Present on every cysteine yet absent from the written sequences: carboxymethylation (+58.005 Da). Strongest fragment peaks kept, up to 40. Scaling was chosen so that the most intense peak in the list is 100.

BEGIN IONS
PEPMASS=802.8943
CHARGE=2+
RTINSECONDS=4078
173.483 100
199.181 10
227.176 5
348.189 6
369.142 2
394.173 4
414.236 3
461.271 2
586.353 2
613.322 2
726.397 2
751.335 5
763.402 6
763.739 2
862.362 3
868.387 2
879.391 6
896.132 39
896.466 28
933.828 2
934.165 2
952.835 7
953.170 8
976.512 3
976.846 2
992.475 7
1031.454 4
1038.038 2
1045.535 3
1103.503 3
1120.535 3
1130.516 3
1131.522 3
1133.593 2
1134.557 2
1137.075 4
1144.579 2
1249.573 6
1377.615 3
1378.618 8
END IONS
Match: LLEEQLQCEISNK
Posterior probability: 0.99
Formula: C67H113N17O26S | Theoretical neutral mass: 1603.7763 Da | Precursor mass error: -1.4 ppm | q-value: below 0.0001 | Neutral mass: 1603.774 Da
Peak assignments: 348.189 is y3 | 461.271 is y4 | 751.335 is y6 | 879.391 is y7 | 992.475 is y8 | 1120.535 is y9 | 1249.573 is y10 | 1378.618 is y11 | 227.176 is b2 | 613.322 is b5 | 862.362 is y7-NH3 | 1103.503 is y9-NH3 | 199.181 is a2

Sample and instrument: Sample origin: Sus scrofa. Sample details: material: vocal fold; treatment: decellularized. Proteolytic enzyme: trypsin. Spectra were acquired on Orbitrap Fusion.